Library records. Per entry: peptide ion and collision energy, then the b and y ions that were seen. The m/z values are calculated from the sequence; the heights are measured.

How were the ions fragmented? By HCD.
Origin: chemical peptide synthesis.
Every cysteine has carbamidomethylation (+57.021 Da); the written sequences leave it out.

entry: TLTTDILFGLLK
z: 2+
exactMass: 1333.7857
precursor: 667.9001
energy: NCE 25
peaks:
  147.113: 12.4  # y1
  215.139: 57.5  # b2
  260.197: 8.4  # y2
  316.187: 20.7  # b3
  532.261: 15.1  # b5
  560.834: 16.3  # y10++
  577.371: 16.7  # y5
  690.455: 31.6  # y6
  803.539: 31.0  # y7
  918.566: 41.4  # y8
  1019.614: 41.7  # y9
  1120.661: 100.0  # y10

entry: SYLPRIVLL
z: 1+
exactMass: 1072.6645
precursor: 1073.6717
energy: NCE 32
peaks:
  251.103: 31.8  # b2
  364.187: 38.7  # b3
  617.341: 88.0  # b5
  710.492: 74.3  # y6
  730.425: 30.8  # b6
  829.493: 31.1  # b7
  942.577: 100.0  # b8

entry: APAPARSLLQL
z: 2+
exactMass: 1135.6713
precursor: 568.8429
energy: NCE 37
peaks:
  132.102: 6.9  # y1
  169.097: 69.0  # b2
  240.134: 16.0  # b3
  260.160: 5.7  # y2
  373.245: 1.0  # y3
  382.724: 2.2  # b8++
  439.266: 1.2  # b9++
  449.279: 2.4  # y8++
  533.324: 1.9  # y10++
  564.325: 2.5  # b6
  651.357: 2.5  # b7
  729.462: 2.4  # y6
  764.441: 12.8  # b8
  800.499: 4.4  # y7
  877.525: 25.4  # b9
  897.552: 100.0  # y8
  968.589: 47.4  # y9
  1005.584: 5.6  # b10
  1065.641: 6.4  # y10

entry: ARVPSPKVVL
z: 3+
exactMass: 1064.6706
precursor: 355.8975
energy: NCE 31
peaks:
  132.102: 42.7  # y1
  228.146: 52.5  # b2
  327.214: 100.0  # b3
  418.261: 34.4  # b8++
  467.795: 6.9  # b9++
  511.299: 60.5  # b5
  555.386: 12.7  # y5
  736.446: 29.3  # b7
  835.515: 6.2  # b8

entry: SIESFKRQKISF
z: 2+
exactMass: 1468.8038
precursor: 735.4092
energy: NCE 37
peaks:
  166.086: 41.6  # y1
  201.123: 100.0  # b2
  253.118: 25.5  # y2
  552.812: 37.1  # b9++
  906.552: 26.6  # y7
  976.521: 16.7  # b8
  1053.620: 19.5  # y8
  1104.616: 35.2  # b9
  1140.652: 47.6  # y9
  1269.695: 45.0  # y10

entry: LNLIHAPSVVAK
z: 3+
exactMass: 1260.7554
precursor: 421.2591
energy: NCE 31
peaks:
  147.113: 40.9  # y1
  159.113: 4.0  # y3++
  218.150: 31.8  # y2
  228.134: 60.5  # b2
  296.184: 14.7  # b5++
  300.689: 10.3  # y6++
  317.218: 24.1  # y3
  341.218: 24.8  # b3
  404.737: 100.0  # y8++
  416.287: 6.4  # y4
  461.279: 30.9  # y9++
  503.319: 11.6  # y5
  517.821: 14.9  # y10++
  522.814: 11.3  # b10++
  574.843: 47.3  # y11++
  600.372: 81.4  # y6
  671.409: 59.3  # y7
  808.468: 46.4  # y8
  921.552: 6.7  # y9

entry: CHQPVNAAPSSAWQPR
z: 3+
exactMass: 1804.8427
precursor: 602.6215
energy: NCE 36
peaks:
  175.119: 8.1  # y1
  272.172: 13.7  # y2
  298.097: 23.9  # b2
  311.642: 2.4  # b5++
  368.663: 15.0  # b6++
  400.230: 5.8  # y3
  404.182: 15.8  # b7++
  426.155: 39.0  # b3
  464.735: 8.9  # y8++
  523.208: 2.1  # b4
  586.310: 17.5  # y4
  622.277: 13.4  # b5
  657.347: 10.5  # y5
  736.320: 17.4  # b6
  744.379: 25.7  # y6
  807.357: 16.0  # b7
  831.411: 40.2  # y7
  878.394: 10.8  # b8
  928.464: 100.0  # y8
  999.501: 3.1  # y9